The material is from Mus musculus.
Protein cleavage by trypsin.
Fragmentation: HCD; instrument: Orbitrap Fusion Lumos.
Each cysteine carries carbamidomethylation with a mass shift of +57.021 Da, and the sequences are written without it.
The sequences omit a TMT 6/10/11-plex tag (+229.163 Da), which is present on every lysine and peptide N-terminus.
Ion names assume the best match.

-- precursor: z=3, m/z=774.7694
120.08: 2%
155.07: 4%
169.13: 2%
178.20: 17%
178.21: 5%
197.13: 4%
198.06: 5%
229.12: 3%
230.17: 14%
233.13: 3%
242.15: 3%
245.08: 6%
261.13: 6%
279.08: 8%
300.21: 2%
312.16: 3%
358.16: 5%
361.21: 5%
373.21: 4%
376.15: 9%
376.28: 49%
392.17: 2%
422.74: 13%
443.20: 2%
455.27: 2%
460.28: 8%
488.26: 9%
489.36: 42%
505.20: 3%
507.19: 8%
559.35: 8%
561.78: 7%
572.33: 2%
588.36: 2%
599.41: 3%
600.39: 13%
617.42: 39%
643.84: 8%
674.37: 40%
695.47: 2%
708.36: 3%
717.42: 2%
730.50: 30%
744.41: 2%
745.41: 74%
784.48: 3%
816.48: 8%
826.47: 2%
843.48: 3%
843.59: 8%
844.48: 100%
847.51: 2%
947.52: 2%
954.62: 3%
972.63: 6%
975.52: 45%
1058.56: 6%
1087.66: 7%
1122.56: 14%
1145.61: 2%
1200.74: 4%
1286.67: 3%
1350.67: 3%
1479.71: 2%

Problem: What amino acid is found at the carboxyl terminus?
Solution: K = lysine.

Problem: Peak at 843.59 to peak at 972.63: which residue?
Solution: Here the gap is 129.04, a match for glutamate (E) with its residue mass of 129.04.

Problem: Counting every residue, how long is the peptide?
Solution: A total of 16 residues.

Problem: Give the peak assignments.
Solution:
mz,ion
376.28,y1+
489.36,y2+
617.42,y3+
730.50,y4+
843.59,y5+
972.63,y6+
1087.66,y7+
1200.74,y8+
361.21,b1+
460.28,b2+
559.35,b3+
674.37,b4+
745.41,b5+
844.48,b6+
975.52,b7+
1122.56,b8+
1350.67,b10+
1479.71,b11+
599.41,y3-H2O+
600.39,y3-NH3+
954.62,y6-H2O+
826.47,b6-H2O+
1058.56,b8-CH4SO+
1286.67,b10-CH4SO+
717.42,a5+
816.48,a6+
947.52,a7+
229.12,int(LD)
233.13,int(M[Oxidation]L-CO)
242.15,int(LQ)
245.08,int(DE)
261.13,int(M[Oxidation]L)
279.08,int(MM[Oxidation])
358.16,int(LDE)
376.15,int(M[Oxidation]LD)
392.17,int(MM[Oxidation]L)
505.20,int(M[Oxidation]LDE)
507.19,int(MM[Oxidation]LD)
230.17,tag ion

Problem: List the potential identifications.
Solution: MVVDAVMM[Oxidation]LDELLQLK, secure